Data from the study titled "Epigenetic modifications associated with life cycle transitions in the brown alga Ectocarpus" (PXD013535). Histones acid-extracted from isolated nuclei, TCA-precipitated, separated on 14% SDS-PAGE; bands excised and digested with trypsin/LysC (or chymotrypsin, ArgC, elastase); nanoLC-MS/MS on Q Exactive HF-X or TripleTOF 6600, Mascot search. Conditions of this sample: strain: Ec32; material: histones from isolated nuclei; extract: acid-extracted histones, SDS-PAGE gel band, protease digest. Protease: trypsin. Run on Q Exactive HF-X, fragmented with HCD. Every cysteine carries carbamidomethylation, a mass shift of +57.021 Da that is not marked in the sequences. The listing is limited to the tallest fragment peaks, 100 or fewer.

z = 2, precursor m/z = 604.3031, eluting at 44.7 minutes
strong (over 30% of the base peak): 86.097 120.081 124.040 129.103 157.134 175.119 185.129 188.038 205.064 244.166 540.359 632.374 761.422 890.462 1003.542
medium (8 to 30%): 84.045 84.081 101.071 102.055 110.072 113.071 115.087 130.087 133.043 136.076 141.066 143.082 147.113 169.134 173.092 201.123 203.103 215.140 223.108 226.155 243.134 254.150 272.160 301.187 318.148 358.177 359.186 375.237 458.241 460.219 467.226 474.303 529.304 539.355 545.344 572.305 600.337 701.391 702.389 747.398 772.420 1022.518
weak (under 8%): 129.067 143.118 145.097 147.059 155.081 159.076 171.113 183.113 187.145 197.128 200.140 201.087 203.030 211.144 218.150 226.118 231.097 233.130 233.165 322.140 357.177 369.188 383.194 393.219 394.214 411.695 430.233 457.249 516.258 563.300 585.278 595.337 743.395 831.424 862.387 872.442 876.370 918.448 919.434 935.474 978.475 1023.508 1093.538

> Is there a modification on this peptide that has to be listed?
Yes. What should be reported: oxidation on M2.

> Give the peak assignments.
84.05 is E-H2O immonium, 86.10 is L/I immonium, 102.06 is E immonium, 141.07 is b2-CH4SO, 175.12 is y1, 205.06 is b2, 254.15 is b3-CH4SO, 318.15 is b3, 375.24 is y3, 383.19 is b4-CH4SO, 474.30 is y4, 545.34 is y5, 572.31 is prec-CH4SO^2, 632.37 is y6, 743.40 is y7-H2O, 761.42 is y7, 872.44 is y8-H2O, 890.46 is y8, 1003.54 is y9

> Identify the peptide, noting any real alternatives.
#1 GM(+15.99)LEESAVSLR	99%

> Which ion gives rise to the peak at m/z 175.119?
The signal at m/z 175.119 corresponds to y1, namely the last residue (R), charge 1+.

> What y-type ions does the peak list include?
y1, y3, y4, y5, y6, y7, y8 and y9.

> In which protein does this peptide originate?
SH3 domain-containing protein (Esi_0131_0026, D8LEH1), residues 115 to 125.

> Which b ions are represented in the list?
b2 and b3.